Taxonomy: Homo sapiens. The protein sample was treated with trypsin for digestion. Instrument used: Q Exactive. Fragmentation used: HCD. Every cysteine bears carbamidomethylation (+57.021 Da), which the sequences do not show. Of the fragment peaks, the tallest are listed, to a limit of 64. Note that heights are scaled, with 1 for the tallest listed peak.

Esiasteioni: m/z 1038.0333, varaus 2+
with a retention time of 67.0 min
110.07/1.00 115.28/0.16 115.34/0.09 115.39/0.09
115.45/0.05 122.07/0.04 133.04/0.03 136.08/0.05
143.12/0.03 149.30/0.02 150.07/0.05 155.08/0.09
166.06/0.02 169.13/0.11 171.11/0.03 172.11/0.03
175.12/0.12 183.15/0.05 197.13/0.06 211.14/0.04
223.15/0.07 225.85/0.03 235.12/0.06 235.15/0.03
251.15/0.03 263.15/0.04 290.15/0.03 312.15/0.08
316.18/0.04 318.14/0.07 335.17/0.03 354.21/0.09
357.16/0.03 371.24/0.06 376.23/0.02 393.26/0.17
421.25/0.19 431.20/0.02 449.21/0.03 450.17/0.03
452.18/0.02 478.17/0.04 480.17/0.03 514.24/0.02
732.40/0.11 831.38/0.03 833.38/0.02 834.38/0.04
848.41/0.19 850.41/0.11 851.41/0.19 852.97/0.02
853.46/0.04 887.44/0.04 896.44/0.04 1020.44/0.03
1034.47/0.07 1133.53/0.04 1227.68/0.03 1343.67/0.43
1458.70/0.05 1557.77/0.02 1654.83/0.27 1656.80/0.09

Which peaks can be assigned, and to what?
y1 +R: 175.12
y3 +PV: 371.24
y7: 848.41
y9 +GE: 1034.47
y10 +V: 1133.53
y12 +PI: 1343.67
y13 +D: 1458.70
y14 +V: 1557.77
y15 +P: 1654.83
y16(2+) +H: 896.44
b2 +GL: 171.11
b4 +LH: 421.25
b7 +PVD: 732.40
y3-NH3: 354.21
y4-NH3: 514.24
y7-NH3: 831.38
y16-H2O(2+): 887.44
a2: 143.12
a4: 393.26
int. PG: 155.08
int. PV-CO: 169.13
int. PI-CO: 183.15
int. PV: 197.13
int. PI: 211.14
int. LH-CO: 223.15
int. HP: 235.12
int. LH: 251.15
int. PVD: 312.15
int. PGY: 318.14
int. CPV: 357.16
int. HPVD: 449.21
int. PGYC: 478.17
immonium H: 110.07
immonium C(cam): 133.04
immonium Y: 136.08

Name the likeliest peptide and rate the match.
GLLHPVDPIVGEPGYCPVR
Estimated confidence: 0.99

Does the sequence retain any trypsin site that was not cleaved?
Missed sites: 0.

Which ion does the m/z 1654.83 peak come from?
The peak at m/z 1654.83 is y15: the last 15 residues (PVDPIVGEPGYCPVR), charge 1+.

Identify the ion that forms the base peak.
Peak at m/z 110.07, assigned immonium H: the immonium ion of histidine.

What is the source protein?
Bromodomain-containing protein 7 (BRD7, Q9NPI1), residues 352 to 370.